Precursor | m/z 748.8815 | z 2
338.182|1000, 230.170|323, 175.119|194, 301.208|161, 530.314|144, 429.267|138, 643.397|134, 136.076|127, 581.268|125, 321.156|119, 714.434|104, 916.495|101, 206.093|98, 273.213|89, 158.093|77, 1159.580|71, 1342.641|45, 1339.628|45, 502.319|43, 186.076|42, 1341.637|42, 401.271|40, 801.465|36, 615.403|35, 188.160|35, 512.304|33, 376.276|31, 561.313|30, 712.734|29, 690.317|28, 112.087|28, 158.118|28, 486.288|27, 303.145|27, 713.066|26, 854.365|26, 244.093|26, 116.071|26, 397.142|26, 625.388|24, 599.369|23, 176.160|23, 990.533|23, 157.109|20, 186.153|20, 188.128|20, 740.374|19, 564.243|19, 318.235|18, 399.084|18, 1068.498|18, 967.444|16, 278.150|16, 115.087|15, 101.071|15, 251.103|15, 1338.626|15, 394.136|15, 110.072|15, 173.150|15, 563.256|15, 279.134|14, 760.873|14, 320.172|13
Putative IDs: {"(+229.16)-AQTLASDQDYR": 0.99}
Formula: C60[13C]4H102N17[15N]O23
Explained intensity: 79%
Bond coverage: 9 of 10
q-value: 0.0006
Source protein: Nebulin-related-anchoring protein (Nrap, Q80XB4)
Position in protein: 1126-1136
Measured neutral mass: 1495.748 Da
Fragment assignments: [(338.182, "y2+"), (230.170, "intact tag"), (175.119, "y1+"), (301.208, "b1+"), (530.314, "b3+"), (429.267, "b2+"), (643.397, "b4+"), (136.076, "imm. Y"), (581.268, "y4+"), (321.156, "y2-NH3+"), (714.434, "b5+"), (916.495, "b7+"), (273.213, "a1+"), (158.093, "y1-NH3+"), (1159.580, "b9+"), (502.319, "a3+"), (401.271, "a2+"), (801.465, "b6+"), (615.403, "a4+"), (512.304, "b3-H2O+"), (112.087, "imm. R-NH3"), (854.365, "y7+"), (244.093, "int DQ"), (625.388, "b4-H2O+"), (157.109, "y1-H2O+"), (740.374, "parent-NH3++"), (564.243, "y4-NH3+"), (1068.498, "y9+"), (967.444, "y8+"), (101.071, "imm. Q"), (563.256, "y4-H2O+"), (320.172, "y2-H2O+")]

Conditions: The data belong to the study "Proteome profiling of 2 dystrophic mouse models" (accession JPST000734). organism=Mus musculus. Muscle cryosections lysed in SDS, filter-aided digestion with trypsin, TMT10plex labelling, IPG-IEF pH 3.7-4.9 peptide fractionation; nanoLC C18 with DMSO/formic acid gradient, Q Exactive data-dependent top-5 HCD. Conditions of this sample: strain: C57BL/6 background; material: tibialis anterior muscle; health: mixed: healthy and Duchenne muscular dystrophy models; multiplexed genotypes: wild type, mdx, mdx52 (3 mice each); fraction: IEF fraction 27. The sample was digested using trypsin. MS2 spectra: HCD, acquired on Q Exactive.